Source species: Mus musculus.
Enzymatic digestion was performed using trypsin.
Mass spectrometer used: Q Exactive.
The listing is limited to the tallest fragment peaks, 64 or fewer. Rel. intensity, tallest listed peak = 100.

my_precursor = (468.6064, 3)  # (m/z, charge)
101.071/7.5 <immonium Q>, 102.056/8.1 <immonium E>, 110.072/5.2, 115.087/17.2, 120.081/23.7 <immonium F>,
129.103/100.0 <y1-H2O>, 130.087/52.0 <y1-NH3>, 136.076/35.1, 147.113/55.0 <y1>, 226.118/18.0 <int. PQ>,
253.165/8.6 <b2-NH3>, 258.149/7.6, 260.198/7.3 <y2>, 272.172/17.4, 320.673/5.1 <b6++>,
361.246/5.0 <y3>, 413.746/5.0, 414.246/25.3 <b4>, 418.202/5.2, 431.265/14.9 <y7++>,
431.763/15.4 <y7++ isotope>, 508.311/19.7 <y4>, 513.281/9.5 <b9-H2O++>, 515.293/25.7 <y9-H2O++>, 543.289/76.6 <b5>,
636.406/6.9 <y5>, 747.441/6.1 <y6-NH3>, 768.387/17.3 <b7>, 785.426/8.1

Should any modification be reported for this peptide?
Negative.

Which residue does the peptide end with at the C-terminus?
That is lysine (K).

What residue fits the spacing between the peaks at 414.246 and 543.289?
The spacing comes out at 129.043. That corresponds to glutamate (E), residue mass 129.043.

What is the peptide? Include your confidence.
LRSGEPQKFTLK, probability 0.99

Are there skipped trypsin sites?
Missed sites: 2, after R2 and K8.

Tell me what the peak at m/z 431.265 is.
You are looking at y7++ at m/z 431.265, which corresponds to the last 7 residues (PQKFTLK), charge 2+.

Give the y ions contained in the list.
y1, y2, y3, y4, y5 and y7.

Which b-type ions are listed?
b4, b5, b6 and b7.